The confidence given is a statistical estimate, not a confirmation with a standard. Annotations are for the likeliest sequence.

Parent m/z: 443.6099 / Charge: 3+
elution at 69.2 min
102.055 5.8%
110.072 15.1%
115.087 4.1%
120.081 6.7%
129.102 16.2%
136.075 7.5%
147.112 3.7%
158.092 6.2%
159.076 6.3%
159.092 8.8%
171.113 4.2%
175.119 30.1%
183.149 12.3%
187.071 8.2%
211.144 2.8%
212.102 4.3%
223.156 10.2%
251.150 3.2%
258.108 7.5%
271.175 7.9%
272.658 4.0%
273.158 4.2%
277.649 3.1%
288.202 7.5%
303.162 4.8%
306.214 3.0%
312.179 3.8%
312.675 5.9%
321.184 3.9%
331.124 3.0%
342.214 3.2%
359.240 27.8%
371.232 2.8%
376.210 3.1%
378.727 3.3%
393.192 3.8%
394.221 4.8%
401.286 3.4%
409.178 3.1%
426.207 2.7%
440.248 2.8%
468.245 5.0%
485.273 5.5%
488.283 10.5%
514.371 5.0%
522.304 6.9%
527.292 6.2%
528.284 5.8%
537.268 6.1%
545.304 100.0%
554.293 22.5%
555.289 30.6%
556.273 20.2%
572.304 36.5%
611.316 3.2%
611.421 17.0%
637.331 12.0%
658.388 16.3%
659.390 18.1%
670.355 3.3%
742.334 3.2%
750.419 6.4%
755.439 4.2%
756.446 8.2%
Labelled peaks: y_1 +R at 175.119, y_2 +I at 288.202, y_3 +L at 401.286, y_4 +I at 514.371, y_5 +P at 611.421, y_5 2+ at 306.214, b_3 +KAH(+57.02) at 394.221, b_5 2+ +PN at 303.162, y_1-NH3 at 158.092, y_2-NH3 at 271.175, b_3-H2O at 376.210, imm H at 110.072
Candidate peptides:
1. KAH(+57.02)PNLPILIR [favoured, 70%]
2. something unlisted [outside chance, 30%]

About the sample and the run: The sample material stems from Mus musculus. Sample details: genotype: wild type; material: heart; extract: integral membrane fraction (carbonate-extracted); time: adult. Protease for the digest: trypsin.